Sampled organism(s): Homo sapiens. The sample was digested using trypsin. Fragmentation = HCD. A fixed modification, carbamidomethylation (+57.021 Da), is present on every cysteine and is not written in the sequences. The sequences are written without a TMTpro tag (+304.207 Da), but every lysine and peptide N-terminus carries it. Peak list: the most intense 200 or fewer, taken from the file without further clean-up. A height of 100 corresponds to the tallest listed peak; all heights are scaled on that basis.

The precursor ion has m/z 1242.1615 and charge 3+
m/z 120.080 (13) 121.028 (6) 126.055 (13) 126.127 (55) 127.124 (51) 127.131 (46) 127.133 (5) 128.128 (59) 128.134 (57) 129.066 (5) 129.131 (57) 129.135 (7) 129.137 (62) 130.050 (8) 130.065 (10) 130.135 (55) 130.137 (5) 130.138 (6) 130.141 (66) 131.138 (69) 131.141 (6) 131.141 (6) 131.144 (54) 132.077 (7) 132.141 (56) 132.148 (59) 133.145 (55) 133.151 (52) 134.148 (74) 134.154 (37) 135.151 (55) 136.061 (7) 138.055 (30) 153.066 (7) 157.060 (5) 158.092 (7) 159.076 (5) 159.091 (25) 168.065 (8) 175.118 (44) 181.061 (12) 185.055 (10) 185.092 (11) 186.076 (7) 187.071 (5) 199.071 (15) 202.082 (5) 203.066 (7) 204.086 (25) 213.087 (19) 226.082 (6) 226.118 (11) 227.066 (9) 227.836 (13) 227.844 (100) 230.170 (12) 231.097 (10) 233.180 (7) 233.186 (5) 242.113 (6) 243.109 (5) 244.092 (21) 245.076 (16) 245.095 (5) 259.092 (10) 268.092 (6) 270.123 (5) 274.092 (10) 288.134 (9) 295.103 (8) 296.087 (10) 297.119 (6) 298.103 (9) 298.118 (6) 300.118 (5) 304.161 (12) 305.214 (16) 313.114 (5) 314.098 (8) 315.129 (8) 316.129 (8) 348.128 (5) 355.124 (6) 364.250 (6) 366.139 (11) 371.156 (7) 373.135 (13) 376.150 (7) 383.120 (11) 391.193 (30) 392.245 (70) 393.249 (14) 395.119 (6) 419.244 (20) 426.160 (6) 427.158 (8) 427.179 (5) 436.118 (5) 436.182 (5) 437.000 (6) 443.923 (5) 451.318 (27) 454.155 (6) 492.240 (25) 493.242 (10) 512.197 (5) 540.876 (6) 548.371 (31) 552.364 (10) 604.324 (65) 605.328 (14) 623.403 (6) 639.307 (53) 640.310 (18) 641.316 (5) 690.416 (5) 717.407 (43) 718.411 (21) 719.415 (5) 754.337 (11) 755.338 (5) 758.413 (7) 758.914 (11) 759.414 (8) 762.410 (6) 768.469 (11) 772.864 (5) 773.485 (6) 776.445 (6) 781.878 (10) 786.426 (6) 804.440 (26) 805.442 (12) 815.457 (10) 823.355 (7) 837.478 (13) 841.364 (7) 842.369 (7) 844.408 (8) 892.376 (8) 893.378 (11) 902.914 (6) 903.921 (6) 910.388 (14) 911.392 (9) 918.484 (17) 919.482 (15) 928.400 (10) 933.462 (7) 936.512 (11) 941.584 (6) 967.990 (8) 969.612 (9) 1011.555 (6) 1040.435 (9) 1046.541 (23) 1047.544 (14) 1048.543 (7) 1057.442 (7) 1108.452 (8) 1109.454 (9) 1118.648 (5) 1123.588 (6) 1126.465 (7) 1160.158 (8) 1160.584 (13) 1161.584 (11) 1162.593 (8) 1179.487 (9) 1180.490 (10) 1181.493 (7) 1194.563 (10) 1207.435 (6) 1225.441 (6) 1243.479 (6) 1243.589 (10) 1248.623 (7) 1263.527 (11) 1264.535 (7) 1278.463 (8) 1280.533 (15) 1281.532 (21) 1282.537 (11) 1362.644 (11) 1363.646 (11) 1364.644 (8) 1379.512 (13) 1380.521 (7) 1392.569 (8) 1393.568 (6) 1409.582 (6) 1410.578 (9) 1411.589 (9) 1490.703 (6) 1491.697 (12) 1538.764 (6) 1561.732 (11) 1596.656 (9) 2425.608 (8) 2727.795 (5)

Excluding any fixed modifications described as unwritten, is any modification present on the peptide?
Yes - phosphorylation on T18 and phosphorylation on S20.

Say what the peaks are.
imm(F) at 120.08, tag reporter at 126.13, tag reporter at 127.12, tag reporter at 127.13, tag reporter at 127.13, tag reporter at 128.13, tag reporter at 128.13, tag reporter at 129.13, tag reporter at 129.14, tag reporter at 129.14, tag reporter at 130.14, tag reporter at 130.14, tag reporter at 130.14, tag reporter at 130.14, tag reporter at 131.14, tag reporter at 131.14, tag reporter at 131.14, tag reporter at 131.14, tag reporter at 132.14, tag reporter at 132.15, tag reporter at 133.15, tag reporter at 133.15, tag reporter at 134.15, tag reporter at 134.15, tag reporter at 135.15, y1-NH3 at 158.09, imm(W) at 159.09, y1 at 175.12, y2 at 304.16, intact tag at 305.21, internal-DQA at 315.13, internal-NEE-H2O at 355.12, a1 at 364.25, internal-NEE at 373.14, y3 at 391.19, b1 at 392.25, b1 iso1 at 393.25, y4 at 492.24, y4 iso1 at 493.24, b3 at 604.32, b3 iso1 at 605.33, y5 at 639.31, y5 iso1 at 640.31, y5 iso2 at 641.32, b4 at 717.41, b4 iso1 at 718.41, b4 iso2 at 719.42, y6 at 754.34, y6 iso1 at 755.34, a5 at 776.45, b5-H2O at 786.43, b5 at 804.44, b5 iso1 at 805.44, y7-H2O at 823.36, y7 at 841.36, y7 iso1 at 842.37, y8-H2O at 910.39, y8-H2O iso1 at 911.39, b6 at 918.48, b6 iso1 at 919.48, y8 at 928.40, b7 at 1046.54, b7 iso1 at 1047.54, b7 iso2 at 1048.54, y9 at 1057.44, y10-H3PO4 at 1126.47, b8 at 1160.58, b8 iso1 at 1161.58, b8 iso2 at 1162.59, b10 at 1362.64, b10 iso1 at 1363.65, b10 iso2 at 1364.64, b11 at 1490.70, b12 at 1561.73

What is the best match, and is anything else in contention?
- SPDLSNQNSDQANEEWET[Phospho]AS[Phospho]ESSDFTSER (high, 95%)

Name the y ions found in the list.
y1, y2, y3, y4, y5, y6, y7, y8 and y9.

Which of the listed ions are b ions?
b1, b3, b4, b5, b6, b7, b8, b10, b11 and b12.